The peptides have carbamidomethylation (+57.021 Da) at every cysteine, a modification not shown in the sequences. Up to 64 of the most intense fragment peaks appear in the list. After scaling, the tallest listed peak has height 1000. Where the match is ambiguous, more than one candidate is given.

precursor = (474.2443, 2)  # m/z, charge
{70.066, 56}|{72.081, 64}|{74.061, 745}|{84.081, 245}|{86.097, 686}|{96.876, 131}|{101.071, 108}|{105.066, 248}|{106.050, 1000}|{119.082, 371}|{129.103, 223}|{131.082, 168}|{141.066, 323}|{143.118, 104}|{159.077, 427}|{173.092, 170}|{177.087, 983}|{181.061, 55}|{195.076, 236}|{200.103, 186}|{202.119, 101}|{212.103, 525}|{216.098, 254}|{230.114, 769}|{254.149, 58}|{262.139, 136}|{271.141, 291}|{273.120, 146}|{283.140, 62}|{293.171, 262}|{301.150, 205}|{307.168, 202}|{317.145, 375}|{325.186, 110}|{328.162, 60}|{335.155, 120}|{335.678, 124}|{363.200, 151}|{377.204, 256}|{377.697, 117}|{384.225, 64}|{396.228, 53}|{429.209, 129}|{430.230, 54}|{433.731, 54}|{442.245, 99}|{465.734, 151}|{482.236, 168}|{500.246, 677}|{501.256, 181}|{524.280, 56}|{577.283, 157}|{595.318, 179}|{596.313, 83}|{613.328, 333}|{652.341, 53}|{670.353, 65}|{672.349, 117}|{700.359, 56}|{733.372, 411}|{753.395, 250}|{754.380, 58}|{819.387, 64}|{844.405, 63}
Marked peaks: 106.050 = y1; 177.087 = y2; 230.114 = b2; 74.061 = a1; 86.097 = L/I immonium; 500.246 = b5; 212.103 = b2-H2O; 159.077 = y2-H2O; 317.145 = y4-H2O; 613.328 = b6; 271.141 = internal AQA; 753.395 = b8-H2O; 301.150 = b3; 200.103 = internal QA; 595.318 = b6-H2O; 173.092 = internal TA; 482.236 = b5-H2O; 465.734 = precursor-NH3++; 429.209 = b4; 335.155 = y4; 101.071 = Q immonium; 202.119 = a2; 670.353 = b7; 384.225 = internal AQAI; 283.140 = b3-H2O; 328.162 = internal QAQ; 754.380 = b8-NH3; 700.359 = y8-H2O; 430.230 = y5-H2O; 652.341 = b7-H2O
Putative peptide: TQAQAIGTAS [0.99]
Modifications: none; Calculated monoisotopic mass: 946.4720 Da; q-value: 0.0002; Precursor neutral mass: 946.474 Da

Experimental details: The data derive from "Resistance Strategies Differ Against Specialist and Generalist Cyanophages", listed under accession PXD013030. Peptides were generated by digestion with trypsin. The measurements used Q Exactive as the mass spectrometer and HCD for fragmentation.